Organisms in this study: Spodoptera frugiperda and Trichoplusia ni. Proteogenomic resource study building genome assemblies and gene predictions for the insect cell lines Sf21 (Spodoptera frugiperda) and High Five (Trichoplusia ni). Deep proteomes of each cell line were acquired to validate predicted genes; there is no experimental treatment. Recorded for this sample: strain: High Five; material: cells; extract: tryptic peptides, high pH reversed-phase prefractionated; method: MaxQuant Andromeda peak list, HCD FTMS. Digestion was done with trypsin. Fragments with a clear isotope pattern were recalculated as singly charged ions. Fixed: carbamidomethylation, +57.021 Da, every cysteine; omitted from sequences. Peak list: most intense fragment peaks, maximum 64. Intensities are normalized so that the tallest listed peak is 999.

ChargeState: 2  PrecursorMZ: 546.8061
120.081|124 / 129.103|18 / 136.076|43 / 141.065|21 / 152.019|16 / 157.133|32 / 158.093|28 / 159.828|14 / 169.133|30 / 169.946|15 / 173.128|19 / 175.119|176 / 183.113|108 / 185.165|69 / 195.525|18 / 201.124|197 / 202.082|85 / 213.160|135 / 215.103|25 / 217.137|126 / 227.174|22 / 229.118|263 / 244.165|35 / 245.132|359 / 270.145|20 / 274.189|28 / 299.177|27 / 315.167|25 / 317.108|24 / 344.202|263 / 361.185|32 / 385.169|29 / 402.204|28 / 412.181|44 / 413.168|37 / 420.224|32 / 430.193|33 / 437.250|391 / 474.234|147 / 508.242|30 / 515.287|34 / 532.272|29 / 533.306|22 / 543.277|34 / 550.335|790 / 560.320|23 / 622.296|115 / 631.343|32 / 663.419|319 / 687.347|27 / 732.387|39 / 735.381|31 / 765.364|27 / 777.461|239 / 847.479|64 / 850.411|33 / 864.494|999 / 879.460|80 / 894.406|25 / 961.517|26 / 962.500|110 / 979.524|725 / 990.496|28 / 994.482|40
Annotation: 175.119 y1 +R, 274.189 y2 +V, 437.250 y3 +Y, 550.335 y4 +L, 663.419 y5 +I, 777.461 y6 +N, 864.494 y7 +S, 979.524 y8 +D, 229.118 b2 +LD, 430.193 b4 +SN, 543.277 b5 +I, 158.093 y1-NH3, 420.224 y3-NH3, 533.306 y4-NH3, 961.517 y8-H2O, 962.500 y8-NH3, 412.181 b4-H2O, 413.168 b4-NH3, 201.124 a2, 515.287 a5, 202.082 internal SN, 227.174 internal IL, 315.167 internal SNI, 317.108 internal DSN, 136.076 imm. Y
Assignment: LDSNILYVR
Confidence: 99%
Also possible: none in contention
Elemental formula: C49H81N13O15 | Error: +0.1 ppm | Explained intensity: 67% | Bonds covered: 8 of 8 | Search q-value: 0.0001 | Precursor neutral mass: 1091.598 Da | Order not shown by the fragments: none